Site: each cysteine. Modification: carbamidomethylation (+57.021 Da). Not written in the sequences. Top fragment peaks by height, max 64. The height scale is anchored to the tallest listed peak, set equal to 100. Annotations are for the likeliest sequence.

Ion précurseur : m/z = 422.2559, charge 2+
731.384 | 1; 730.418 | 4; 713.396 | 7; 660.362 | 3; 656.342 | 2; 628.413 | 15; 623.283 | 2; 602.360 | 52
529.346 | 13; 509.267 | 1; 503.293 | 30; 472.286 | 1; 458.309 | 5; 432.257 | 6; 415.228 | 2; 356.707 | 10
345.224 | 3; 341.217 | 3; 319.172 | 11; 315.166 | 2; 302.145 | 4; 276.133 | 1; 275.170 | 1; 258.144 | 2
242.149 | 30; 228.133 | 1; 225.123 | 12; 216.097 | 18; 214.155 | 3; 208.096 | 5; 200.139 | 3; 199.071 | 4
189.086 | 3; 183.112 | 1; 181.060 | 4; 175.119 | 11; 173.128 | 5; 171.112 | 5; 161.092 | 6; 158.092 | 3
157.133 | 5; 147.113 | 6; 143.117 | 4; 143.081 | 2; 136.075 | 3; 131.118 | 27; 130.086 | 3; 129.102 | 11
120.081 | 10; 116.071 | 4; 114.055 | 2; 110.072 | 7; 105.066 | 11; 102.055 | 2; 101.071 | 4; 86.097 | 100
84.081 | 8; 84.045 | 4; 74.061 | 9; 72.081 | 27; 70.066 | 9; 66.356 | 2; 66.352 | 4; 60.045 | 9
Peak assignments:
y1 +R	175.119
y3 +GS	319.172
y4 +L	432.257
y5 +A	503.293
y6 +V	602.360
y7 +Q	730.418
b2 +LQ	242.149
b3 +V	341.217
y1-NH3	158.092
y3-NH3	302.145
y4-NH3	415.228
y7-NH3	713.396
y7-H2O^2	356.707
b2-NH3	225.123
a2	214.155
int(VA-CO)	143.117
int(VA)	171.112
int(QV-CO)	200.139
int(QV)	228.133
int(LGS)	258.144
imm(S)	60.045
imm(V)	72.081
imm(Q-NH3)	84.045
imm(L/I)	86.097
imm(Q)	101.071
First choice: LQVALGSR, probability 99%
Modified residues: none
Molecular formula: C36H66N12O11
Theoretical neutral mass: 842.4974 Da
Matched intensity: 61%
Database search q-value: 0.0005
Source protein: Toll-like receptor 3 (Tlr3, Q99MB1)
Order not fixed by the main ion series: G6-S7

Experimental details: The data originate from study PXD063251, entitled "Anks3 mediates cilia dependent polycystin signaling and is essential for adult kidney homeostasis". This sample is of Mus musculus origin. Anti-Anks3 immunoprecipitation with Protein G magnetic beads; SDS-PAGE, 75 kDa band excised, in-gel reduction, alkylation and trypsin digestion; nanoACQUITY C18 nanoLC, Orbitrap HCD MS/MS, label-free quantitation, triplicate injections. Experimental condition: strain: Pkd1 flox/flox; Pax8rtTA; TetOCre; material: primary kidney cell culture; extract: anti-Anks3 immunoprecipitate, 75 kDa gel band. For digestion, trypsin was used. The instrument was Q Exactive Plus.